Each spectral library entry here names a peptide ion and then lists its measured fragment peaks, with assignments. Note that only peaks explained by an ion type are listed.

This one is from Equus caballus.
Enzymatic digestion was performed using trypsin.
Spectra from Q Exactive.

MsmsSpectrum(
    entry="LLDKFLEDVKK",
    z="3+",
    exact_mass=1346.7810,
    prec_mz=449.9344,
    MZ=[130.086, 147.113, 199.181, 201.123, 227.175, 228.171, 229.119, 233.165, 243.134, 244.129, 245.077, 257.197, 261.159, 275.208, 344.145, 358.161, 374.276, 391.198, 457.230, 489.301, 504.282, 505.229, 600.338, 617.366, 618.344, 731.431, 878.499],
    rel_int=[0.62, 0.68, 1.00, 0.09, 0.13, 0.24, 0.07, 0.18, 0.09, 0.46, 0.09, 0.16, 0.16, 0.49, 0.08, 0.20, 0.34, 0.20, 0.10, 0.17, 0.19, 0.15, 0.09, 0.10, 0.21, 0.44, 0.48],
    ann=["y1-NH3", "y1", "a2", "internal LD-CO", "b2", "internal VK", "internal LD", "internal FL-CO", "internal LE", "internal DK", "internal ED", "y2-H2O", "internal FL", "y2", "internal EDV", "internal LED", "y3", "internal DKF", "internal LEDV", "y4", "internal LDKF", "internal FLED", "b5-NH3", "b5", "y5", "y6", "y7"]
)
Est. probability: 99%

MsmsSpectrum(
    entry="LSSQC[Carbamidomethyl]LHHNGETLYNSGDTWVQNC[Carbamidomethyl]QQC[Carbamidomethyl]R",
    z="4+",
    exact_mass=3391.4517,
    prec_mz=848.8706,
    MZ=[133.043, 136.076, 158.092, 159.092, 173.128, 175.119, 201.123, 202.082, 217.081, 228.134, 243.109, 260.088, 260.139, 270.145, 274.103, 275.081, 278.113, 288.134, 289.097, 318.123, 335.149, 361.135, 365.146, 374.130, 403.141, 446.181, 463.208, 492.242, 531.198, 574.241, 591.266, 734.271, 751.296, 826.391, 865.341, 963.449, 976.372, 993.399, 1075.443, 1092.468, 1263.552, 1278.549, 1346.588, 1364.599, 1459.674, 1477.683, 1640.733, 1754.791, 2013.865, 2096.914],
    rel_int=[0.05, 0.12, 0.04, 1.00, 0.04, 0.19, 0.06, 0.04, 0.04, 0.04, 0.03, 0.03, 0.05, 0.02, 0.03, 0.03, 0.05, 0.04, 0.05, 0.03, 0.20, 0.03, 0.02, 0.04, 0.04, 0.05, 0.17, 0.04, 0.02, 0.04, 0.15, 0.04, 0.22, 0.05, 0.40, 0.05, 0.20, 0.54, 0.05, 0.24, 0.05, 0.06, 0.06, 0.03, 0.04, 0.03, 0.03, 0.03, 0.03, 0.02],
    ann=["immonium C(cam)", "immonium Y", "y1-NH3", "immonium W", "a2", "y1", "b2", "internal NS", "internal DT", "internal VQ", "internal QN", "internal SGD", "internal TW-CO", "b3-H2O", "internal GDT", "internal NC[Carbamidomethyl]", "internal YN", "internal TW", "internal QC[Carbamidomethyl]", "y2-NH3", "y2", "internal SGDT", "internal YNS", "internal NSGD", "internal QNC[Carbamidomethyl]", "y3-NH3", "y3", "internal TLYN", "internal QNC[Carbamidomethyl]Q", "y4-NH3", "y4", "y5-NH3", "y5", "b7", "y6", "b8", "y7-NH3", "y7", "y8-NH3", "y8", "b11", "y9", "b12-H2O", "b12", "b13-H2O", "b13", "b14", "b15", "b18", "b19-H2O"]
)
Est. probability: 99%